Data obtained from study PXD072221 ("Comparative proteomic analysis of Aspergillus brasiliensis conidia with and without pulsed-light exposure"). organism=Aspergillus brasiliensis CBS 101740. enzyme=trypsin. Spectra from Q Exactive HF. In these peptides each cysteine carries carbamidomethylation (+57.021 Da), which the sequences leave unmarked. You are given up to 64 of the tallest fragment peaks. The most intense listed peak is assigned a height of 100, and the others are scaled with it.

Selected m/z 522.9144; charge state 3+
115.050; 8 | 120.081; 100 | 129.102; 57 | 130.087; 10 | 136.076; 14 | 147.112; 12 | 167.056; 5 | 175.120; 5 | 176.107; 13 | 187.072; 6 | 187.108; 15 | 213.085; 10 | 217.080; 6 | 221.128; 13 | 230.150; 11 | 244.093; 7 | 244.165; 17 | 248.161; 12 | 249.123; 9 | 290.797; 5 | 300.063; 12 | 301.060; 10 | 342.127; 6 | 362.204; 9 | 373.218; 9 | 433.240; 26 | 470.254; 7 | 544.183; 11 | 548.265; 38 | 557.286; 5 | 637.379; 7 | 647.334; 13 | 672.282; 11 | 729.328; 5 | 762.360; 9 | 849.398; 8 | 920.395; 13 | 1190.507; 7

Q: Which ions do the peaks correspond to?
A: 120.081 is F immonium, 129.102 is y1-18, 130.087 is y1-17, 147.112 is y1, 187.072 is DA internal, 213.085 is PD internal, 217.080 is ES internal, 221.128 is a2, 230.150 is y2-18, 248.161 is y2, 249.123 is b2, 342.127 is PDE internal, 362.204 is y3, 433.240 is y4, 544.183 is PDESD internal, 548.265 is y5, 647.334 is y6, 762.360 is y7, 849.398 is y8, 920.395 is b8, 1190.507 is y11

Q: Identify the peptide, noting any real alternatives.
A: FTKPDESDVDANTK 0.99

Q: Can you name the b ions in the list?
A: b2 and b8.

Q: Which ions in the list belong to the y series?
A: y1, y2, y3, y4, y5, y6, y7, y8 and y11.